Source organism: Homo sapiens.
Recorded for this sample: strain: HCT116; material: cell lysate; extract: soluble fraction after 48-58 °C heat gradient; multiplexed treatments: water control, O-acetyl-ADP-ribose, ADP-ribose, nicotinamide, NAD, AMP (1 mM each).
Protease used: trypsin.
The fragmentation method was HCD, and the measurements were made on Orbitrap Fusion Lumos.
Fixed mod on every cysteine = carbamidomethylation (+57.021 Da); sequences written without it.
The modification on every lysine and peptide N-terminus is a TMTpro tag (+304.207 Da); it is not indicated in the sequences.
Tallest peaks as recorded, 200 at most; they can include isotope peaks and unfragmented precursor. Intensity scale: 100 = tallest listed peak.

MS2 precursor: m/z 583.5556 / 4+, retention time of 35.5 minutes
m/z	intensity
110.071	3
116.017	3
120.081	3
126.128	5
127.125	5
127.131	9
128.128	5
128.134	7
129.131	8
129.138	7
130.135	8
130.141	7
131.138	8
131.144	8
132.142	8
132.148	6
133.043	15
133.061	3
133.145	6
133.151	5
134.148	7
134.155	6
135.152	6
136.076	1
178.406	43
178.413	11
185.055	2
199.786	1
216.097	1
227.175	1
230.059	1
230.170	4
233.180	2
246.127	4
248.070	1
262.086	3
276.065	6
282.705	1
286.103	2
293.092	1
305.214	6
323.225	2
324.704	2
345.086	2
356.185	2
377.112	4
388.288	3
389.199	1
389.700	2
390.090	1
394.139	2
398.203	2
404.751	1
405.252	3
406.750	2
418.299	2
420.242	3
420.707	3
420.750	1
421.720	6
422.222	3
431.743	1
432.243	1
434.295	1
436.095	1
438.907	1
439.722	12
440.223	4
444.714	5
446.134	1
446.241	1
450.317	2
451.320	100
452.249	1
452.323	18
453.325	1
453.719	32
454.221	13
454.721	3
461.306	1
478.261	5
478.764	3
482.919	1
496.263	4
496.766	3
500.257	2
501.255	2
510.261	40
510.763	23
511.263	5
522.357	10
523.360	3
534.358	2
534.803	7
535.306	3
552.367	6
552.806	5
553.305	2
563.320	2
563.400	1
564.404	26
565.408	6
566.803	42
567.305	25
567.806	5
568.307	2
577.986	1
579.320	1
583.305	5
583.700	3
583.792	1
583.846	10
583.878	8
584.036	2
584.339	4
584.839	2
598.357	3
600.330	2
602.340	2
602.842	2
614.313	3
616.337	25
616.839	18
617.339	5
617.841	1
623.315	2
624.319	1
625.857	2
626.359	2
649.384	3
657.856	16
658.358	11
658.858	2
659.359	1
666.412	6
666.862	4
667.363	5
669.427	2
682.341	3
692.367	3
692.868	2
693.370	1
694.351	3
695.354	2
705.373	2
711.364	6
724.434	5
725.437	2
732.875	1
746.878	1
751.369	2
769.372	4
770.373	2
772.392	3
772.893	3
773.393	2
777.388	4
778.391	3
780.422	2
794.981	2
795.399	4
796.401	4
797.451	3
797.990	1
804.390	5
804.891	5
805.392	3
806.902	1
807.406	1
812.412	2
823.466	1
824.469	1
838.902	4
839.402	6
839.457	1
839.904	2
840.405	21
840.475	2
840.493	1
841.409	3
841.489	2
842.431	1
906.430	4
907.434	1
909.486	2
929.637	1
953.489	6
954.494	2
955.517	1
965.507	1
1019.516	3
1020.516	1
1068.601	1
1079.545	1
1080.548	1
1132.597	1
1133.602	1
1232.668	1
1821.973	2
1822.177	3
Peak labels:
| m/z | ion |
|---|---|
| 451.32 | y1 +K |
| 564.40 | y2 +L |
| 282.71 | y2²⁺ |
| 724.43 | y3 +C |
| 839.46 | y4 +D |
| 452.25 | b1 +M(+15.99) |
| 682.34 | b3 +TE |
| 769.37 | b4 +S |
| 906.43 | b5 +H |
| 453.72 | b5²⁺ |
| 1019.52 | b6 +L |
| 510.26 | b6²⁺ |
| 1132.60 | b7 +L |
| 566.80 | b7²⁺ |
| 616.34 | b8²⁺ +V |
| 666.86 | b9²⁺ +T |
| 746.88 | b10²⁺ +C |
| 804.39 | b11²⁺ +D |
| 434.30 | y1-NH3 |
| 705.37 | b4-CH4SO |
| 751.37 | b4-H2O |
| 842.43 | b5-CH4SO |
| 444.71 | b5-H2O²⁺ |
| 955.52 | b6-CH4SO |
| 501.26 | b6-H2O²⁺ |
| 1068.60 | b7-CH4SO |
| 657.86 | b9-H2O²⁺ |
| 227.18 | internal LL |
| 248.07 | internal CD-CO |
| 262.09 | internal TC |
| 276.07 | internal CD |
| 377.11 | internal TCD |
| 436.10 | internal CDC |
| 110.07 | imm. H |
| 133.04 | imm. C(cam) |
| 305.21 | whole tag |
| 126.13 | reporter ion |
| 127.13 | reporter ion |
| 127.13 | reporter ion |
| 128.13 | reporter ion |
| 128.13 | reporter ion |
| 129.13 | reporter ion |
| 129.14 | reporter ion |
| 130.14 | reporter ion |
| 130.14 | reporter ion |
| 131.14 | reporter ion |
| 131.14 | reporter ion |
| 132.14 | reporter ion |
| 132.15 | reporter ion |
| 133.15 | reporter ion |
| 133.15 | reporter ion |
| 134.15 | reporter ion |
| 134.16 | reporter ion |
| 135.15 | reporter ion |
| 452.32 | y1 M+1 |
| 453.33 | y1 M+2 |
| 454.22 | b5²⁺ M+1 |
| 454.72 | b5²⁺ M+2 |
| 510.76 | b6²⁺ M+1 |
| 511.26 | b6²⁺ M+2 |
| 565.41 | y2 M+1 |
| 567.31 | b7²⁺ M+1 |
| 567.81 | b7²⁺ M+2 |
| 568.31 | b7²⁺ M+3 |
| 616.84 | b8²⁺ M+1 |
| 617.34 | b8²⁺ M+2 |
| 617.84 | b8²⁺ M+3 |
| 658.36 | b9-H2O²⁺ M+1 |
| 658.86 | b9-H2O²⁺ M+2 |
| 659.36 | b9-H2O²⁺ M+3 |
| 667.36 | b9²⁺ M+1 |
| 725.44 | y3 M+1 |
| 770.37 | b4 M+1 |
| 804.89 | b11²⁺ M+1 |
| 805.39 | b11²⁺ M+2 |
| 907.43 | b5 M+1 |
| 1020.52 | b6 M+1 |
| 1133.60 | b7 M+1 |
Assignment: M(+15.99)TESHLLVTCDCLK
Match probability: 99%
Chemical formula: C86[13C]14H169N21[15N]4O31S3 | Error: +0.1 ppm | Matched intensity: 63% | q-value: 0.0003 | Protein match: DCC-interacting protein 13-alpha (APPL1, Q9UKG1) | Location: 540-553 | Order not fixed by the main ion series: T2-E3